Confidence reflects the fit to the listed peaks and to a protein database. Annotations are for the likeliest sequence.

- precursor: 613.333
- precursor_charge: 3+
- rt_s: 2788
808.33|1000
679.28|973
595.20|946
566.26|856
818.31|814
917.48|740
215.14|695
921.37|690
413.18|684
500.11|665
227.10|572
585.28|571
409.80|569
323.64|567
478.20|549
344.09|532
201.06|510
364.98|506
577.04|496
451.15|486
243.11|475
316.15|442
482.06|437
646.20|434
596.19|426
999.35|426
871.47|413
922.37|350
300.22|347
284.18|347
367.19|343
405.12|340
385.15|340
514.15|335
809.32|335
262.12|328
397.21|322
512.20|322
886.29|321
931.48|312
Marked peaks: b8²⁺ = 409.80, y3 = 451.15, b4 = 478.20, y4 = 566.26, y5 = 679.28, y6 = 808.33, y6 13C = 809.32, b8 = 818.31, b9 = 917.48, y7 = 921.37, y7 13C = 922.37
Possible identities:
1. VHQLPEGGVLEIDYLR - 99%
Matched intensity: 35%
Backbone bonds with an ion: 7 of 15
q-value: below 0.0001
Source protein: Antilisterial bacteriocin subtilosin biosynthesis protein AlbA (albA, P71011)
Organism: Bacillus subtilis
Precursor neutral mass: 1836.977 Da

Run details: Origin (species): Bacillus subtilis subsp. subtilis NCIB 3610 = ATCC 6051 = DSM 10. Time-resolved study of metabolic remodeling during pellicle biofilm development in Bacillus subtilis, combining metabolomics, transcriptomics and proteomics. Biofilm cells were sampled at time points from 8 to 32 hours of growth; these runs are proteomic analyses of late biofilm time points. Sample details: strain: NCIB 3610; material: pellicle biofilm cells; time: 28 h. The protein sample was treated with trypsin for digestion. Peptides were fragmented with HCD. Expect fragment mass errors of up to 0.5 m/z.